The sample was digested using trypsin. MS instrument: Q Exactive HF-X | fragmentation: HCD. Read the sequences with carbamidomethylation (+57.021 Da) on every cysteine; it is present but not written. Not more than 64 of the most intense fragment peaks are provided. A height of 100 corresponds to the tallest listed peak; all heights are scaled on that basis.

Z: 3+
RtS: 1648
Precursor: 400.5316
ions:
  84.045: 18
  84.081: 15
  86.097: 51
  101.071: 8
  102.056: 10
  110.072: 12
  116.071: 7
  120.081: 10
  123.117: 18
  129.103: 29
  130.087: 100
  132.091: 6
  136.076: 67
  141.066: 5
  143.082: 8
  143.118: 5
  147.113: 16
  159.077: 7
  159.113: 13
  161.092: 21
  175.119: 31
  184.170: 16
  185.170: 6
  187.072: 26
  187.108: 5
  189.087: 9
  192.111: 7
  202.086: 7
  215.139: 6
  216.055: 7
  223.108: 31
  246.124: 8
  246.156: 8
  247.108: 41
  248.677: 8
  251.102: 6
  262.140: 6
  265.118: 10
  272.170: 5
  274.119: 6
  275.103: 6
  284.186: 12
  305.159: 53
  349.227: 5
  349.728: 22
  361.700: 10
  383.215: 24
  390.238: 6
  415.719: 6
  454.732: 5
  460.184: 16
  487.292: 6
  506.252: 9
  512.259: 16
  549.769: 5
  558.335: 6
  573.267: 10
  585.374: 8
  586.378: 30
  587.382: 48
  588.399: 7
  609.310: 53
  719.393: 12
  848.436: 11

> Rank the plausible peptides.
  TSYEDTLKDK (0.98)

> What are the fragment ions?
84.045 imm E-H2O, 84.081 imm K-NH3, 86.097 imm L/I, 102.056 imm E, 129.103 y1-H2O+, 130.087 y1-NH3+, 136.076 imm Y, 147.113 y1+, 161.092 a2+, 187.108 y3-NH3++, 189.087 b2+, 262.140 y2+, 390.238 y3+, 415.719 y7-H2O++, 506.252 y8++, 549.769 y9++, 719.393 y6+, 848.436 y7+

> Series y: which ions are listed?
y1, y2, y3, y6, y7, y8 and y9.